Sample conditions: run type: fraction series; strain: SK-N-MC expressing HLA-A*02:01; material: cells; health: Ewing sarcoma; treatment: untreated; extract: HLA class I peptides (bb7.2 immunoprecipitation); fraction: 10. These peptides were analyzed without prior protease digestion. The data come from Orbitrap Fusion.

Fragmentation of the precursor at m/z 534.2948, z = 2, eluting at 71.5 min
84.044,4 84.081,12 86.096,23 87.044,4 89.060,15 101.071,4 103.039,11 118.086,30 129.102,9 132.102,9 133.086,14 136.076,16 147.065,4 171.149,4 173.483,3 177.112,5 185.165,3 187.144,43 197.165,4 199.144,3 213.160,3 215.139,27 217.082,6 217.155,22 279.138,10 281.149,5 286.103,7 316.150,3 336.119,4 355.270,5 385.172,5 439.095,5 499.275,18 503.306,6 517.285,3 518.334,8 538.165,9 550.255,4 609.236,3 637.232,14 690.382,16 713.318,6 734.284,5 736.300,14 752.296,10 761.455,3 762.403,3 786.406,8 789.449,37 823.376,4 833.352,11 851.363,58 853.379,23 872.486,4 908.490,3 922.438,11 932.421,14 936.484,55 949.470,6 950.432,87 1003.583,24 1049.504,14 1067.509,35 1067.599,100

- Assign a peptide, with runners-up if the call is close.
  KLLYGDVM(ox)L 0.99

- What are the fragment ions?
  132.10 y1; 279.14 y2; 550.26 y5; 713.32 y6; 355.27 b3; 518.33 b4; 690.38 b6; 789.45 b7; 936.48 b8; 215.14 y2-CH4SO; 762.40 y7-CH4SO; 872.49 b8-CH4SO; 761.46 a7; 908.49 a8; 336.12 int YGD; 84.08 immonium K-NH3; 86.10 immonium L/I; 136.08 immonium Y